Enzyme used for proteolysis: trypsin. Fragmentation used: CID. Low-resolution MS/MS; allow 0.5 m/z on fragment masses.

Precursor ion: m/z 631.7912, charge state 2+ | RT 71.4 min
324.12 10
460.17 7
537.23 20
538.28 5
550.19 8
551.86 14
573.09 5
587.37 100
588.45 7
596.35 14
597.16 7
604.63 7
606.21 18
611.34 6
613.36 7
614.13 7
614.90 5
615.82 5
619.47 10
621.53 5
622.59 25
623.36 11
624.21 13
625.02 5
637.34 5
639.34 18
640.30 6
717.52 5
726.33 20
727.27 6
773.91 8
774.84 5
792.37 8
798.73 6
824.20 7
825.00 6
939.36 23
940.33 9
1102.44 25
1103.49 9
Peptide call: IEMYSPAFYAA (confidence 99%)
Elemental formula: C60H83N11O17S
Monoisotopic mass: 1261.5689 Da
Intensity explained: 45%
Specificity: one end was not made by the enzyme
Order taken from the database: I1-Y4, P6-A7
Peak identities: precursor-H2O++ at 622.59, b9 at 1102.44, b8 at 939.36, y7 at 726.33, b4 at 537.23, b5-H2O at 606.21, y6 at 639.34, b5 at 624.21, y3 at 324.12, b9 isotope at 1103.49, b8 isotope at 940.33, b7 at 792.37, y7 isotope at 727.27, y6 isotope at 640.30, b5 isotope at 625.02, b4 isotope at 538.28